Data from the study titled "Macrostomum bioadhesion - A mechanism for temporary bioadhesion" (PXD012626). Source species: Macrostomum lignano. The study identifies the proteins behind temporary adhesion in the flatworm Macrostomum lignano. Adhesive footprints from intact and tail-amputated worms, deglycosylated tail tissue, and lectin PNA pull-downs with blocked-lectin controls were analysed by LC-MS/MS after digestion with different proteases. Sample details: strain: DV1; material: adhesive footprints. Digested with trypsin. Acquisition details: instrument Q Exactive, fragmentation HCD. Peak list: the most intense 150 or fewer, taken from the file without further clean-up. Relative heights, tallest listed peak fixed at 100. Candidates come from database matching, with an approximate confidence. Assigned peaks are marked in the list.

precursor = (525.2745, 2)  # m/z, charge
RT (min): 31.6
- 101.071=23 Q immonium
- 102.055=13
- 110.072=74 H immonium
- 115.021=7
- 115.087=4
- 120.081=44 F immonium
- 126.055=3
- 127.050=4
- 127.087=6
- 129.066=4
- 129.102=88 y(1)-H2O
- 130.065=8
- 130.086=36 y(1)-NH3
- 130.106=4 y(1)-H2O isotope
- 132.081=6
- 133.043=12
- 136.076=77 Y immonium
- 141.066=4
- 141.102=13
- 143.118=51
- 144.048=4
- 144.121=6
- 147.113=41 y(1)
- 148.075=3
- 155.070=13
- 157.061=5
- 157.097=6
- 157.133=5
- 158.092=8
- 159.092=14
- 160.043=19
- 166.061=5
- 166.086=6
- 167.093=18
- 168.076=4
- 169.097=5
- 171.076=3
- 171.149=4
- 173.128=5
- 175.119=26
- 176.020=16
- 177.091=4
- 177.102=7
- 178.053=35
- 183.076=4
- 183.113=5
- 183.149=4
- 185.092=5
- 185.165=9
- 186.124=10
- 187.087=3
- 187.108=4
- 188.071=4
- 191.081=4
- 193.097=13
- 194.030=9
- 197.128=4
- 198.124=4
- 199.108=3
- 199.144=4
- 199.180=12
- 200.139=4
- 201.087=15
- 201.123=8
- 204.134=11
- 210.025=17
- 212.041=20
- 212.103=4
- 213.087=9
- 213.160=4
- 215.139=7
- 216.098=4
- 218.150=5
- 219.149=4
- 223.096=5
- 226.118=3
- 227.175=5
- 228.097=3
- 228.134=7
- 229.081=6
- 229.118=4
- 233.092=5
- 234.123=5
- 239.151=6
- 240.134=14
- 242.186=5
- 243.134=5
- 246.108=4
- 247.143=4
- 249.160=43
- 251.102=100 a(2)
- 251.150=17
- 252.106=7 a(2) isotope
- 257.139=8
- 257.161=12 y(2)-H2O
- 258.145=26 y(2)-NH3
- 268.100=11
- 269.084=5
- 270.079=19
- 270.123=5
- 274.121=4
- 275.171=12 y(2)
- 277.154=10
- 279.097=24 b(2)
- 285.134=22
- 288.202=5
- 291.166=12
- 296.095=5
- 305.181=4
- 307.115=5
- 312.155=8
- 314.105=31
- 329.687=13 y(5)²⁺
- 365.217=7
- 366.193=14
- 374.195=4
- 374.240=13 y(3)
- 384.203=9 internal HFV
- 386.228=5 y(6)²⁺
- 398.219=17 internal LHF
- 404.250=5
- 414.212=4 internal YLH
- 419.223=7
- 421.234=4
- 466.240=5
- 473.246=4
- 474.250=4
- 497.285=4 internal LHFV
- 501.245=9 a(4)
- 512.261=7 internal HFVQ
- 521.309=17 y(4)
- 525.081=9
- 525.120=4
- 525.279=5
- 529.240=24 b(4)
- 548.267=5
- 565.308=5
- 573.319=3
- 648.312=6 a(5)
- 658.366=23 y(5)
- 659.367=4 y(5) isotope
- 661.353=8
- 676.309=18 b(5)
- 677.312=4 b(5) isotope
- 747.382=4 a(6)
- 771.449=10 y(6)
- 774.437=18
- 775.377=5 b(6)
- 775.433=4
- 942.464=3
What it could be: {"DYLHFVQK": "99%"}
Formula: C50H72N12O13; Calculated mass: 1048.5342 Da; Explained intensity: 44%; Bonds covered: 6 of 7; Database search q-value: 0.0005; Measured neutral mass: 1048.534 Da